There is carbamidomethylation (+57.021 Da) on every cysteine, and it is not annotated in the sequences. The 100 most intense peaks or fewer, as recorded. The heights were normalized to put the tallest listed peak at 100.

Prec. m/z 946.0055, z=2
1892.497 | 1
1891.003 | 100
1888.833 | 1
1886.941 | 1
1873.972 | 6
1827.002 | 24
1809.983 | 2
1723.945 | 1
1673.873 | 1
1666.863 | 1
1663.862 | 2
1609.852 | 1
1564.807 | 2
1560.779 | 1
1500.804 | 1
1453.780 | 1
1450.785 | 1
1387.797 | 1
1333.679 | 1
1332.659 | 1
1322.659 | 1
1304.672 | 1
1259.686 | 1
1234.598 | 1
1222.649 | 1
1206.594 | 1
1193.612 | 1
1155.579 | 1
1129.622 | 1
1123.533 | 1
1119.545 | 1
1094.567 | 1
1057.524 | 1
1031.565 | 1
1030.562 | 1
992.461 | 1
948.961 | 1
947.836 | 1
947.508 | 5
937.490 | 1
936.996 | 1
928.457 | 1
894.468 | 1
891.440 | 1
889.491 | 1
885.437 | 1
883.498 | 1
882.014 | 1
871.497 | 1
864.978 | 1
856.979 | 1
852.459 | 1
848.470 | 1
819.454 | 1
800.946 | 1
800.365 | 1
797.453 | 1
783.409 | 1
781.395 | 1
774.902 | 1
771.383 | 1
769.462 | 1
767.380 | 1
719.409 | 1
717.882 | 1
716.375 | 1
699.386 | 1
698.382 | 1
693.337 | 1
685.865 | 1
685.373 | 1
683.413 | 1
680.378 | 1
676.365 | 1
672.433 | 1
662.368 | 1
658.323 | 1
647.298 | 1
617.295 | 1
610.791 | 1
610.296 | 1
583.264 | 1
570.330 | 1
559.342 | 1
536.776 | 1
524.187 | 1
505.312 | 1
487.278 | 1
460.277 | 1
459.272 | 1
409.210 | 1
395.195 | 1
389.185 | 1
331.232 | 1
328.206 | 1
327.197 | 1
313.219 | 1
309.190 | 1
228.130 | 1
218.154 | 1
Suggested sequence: NLVNKEVM(ox)QM(ox)LVELAK (good, 90%)
PTMs: oxidation on M8 and oxidation on M10
Molecular formula: C81H143N21O26S2
Calculated mass: 1889.9955 Da
Error: +0.5 ppm
Matched intensity: 66%
Cleavages seen: 10 of 15
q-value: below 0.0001
Neutral mass: 1889.996 Da
Order not fixed by the main ion series: N1-V3, N4-K5, M8-Q9, A15-K16
Peak labels: 309.190: b3-H2O; 331.232: y3; 460.277: y4; 536.776: b9²⁺; 559.342: y5; 610.296: b10²⁺; 658.323: b11-NH3²⁺; 672.433: y6; 680.378: b6-H2O; 698.382: b6; 699.386: b6 iso1; 716.375: b12²⁺; 769.462: a7; 797.453: b7; 936.996: precursor-H2O²⁺; 937.490: precursor-NH3²⁺; 1030.562: y9-CH4SO; 1031.565: y9-CH4SO iso1; 1094.567: y9; 1129.622: y10-CH4SO; 1155.579: b10-CH4SO; 1304.672: y11-H2O; 1322.659: y11; 1332.659: b11; 1500.804: y13-CH4SO; 1560.779: b13; 1564.807: y13; 1673.873: b14; 1891.003: precursor

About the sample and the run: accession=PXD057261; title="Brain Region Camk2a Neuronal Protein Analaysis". Organism(s): Mus musculus. Sample conditions: extract: BONCAT-labelled protein enrichment (DBCO beads). Digest: trypsin. Tandem mass spectra were obtained on timsTOF Pro.